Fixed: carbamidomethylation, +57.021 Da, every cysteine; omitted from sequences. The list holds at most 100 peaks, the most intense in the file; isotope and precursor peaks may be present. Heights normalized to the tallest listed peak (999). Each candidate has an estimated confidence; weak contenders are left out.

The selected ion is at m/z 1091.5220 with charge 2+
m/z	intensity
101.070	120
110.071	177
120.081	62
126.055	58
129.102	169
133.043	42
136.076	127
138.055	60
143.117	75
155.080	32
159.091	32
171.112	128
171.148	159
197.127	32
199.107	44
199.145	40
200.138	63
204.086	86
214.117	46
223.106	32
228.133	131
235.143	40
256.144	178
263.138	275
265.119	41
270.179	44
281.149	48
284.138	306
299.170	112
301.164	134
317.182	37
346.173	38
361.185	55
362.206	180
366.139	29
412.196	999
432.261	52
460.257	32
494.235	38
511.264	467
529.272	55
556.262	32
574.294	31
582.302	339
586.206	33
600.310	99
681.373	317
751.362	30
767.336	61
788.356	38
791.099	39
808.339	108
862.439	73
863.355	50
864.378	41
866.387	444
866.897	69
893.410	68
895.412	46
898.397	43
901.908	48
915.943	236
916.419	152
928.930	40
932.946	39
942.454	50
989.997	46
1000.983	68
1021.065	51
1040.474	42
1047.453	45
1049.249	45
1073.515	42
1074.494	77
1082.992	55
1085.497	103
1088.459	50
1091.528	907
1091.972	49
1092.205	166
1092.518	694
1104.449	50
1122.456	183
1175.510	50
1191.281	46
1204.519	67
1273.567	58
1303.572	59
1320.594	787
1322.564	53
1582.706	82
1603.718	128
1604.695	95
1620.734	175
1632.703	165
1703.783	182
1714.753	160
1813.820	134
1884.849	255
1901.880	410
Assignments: 101.07 imm. Q | 120.08 imm. F | 133.04 imm. C(cam) | 136.08 imm. Y | 159.09 imm. W | 171.15 a2 | 199.15 b2 | 214.12 internal-VGG | 263.14 y2-H2O | 270.18 internal-VAV | 281.15 y2 | 299.17 internal-QVA | 361.19 internal-VGGF | 412.20 internal-QPW | 432.26 a5 | 460.26 b5 | 511.26 internal-PWQV | 574.29 b6 | 582.30 internal-PWQVA | 681.37 internal-PWQVAV | 862.44 y7 | 863.36 b8 | 866.39 b15²⁺ | 915.94 b16²⁺ | 942.45 b17-H2O²⁺ | 1000.98 b18²⁺ | 1082.99 prec-NH3²⁺ | 1088.46 b10-NH3 | 1175.51 b11-NH3 | 1303.57 b12-NH3 | 1320.59 b12 | 1603.72 b14 | 1714.75 b15-NH3 | 1813.82 b16-NH3 | 1884.85 b17-NH3 | 1901.88 b17
Best match: VVGGFNCEKNSQPWQVAVY 0.99
Modifications: only the fixed ones
Chemical formula: C98H144N26O29S
Calculated mass: 2181.0313 Da
Error: -0.9 ppm
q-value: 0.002
Precursor neutral mass: 2181.029 Da
Residues the ladder does not order: G3-F5, C7-E8, K9-Q12, P13-W14

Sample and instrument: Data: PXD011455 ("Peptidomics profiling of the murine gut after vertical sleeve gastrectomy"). Sampled organism(s): Mus musculus. The sample: extract: 80% acetonitrile supernatant, HLB solid phase extraction, reduced and alkylated peptides. The spectra come from peptides that were not subjected to protease digestion. Instrument | Q Exactive.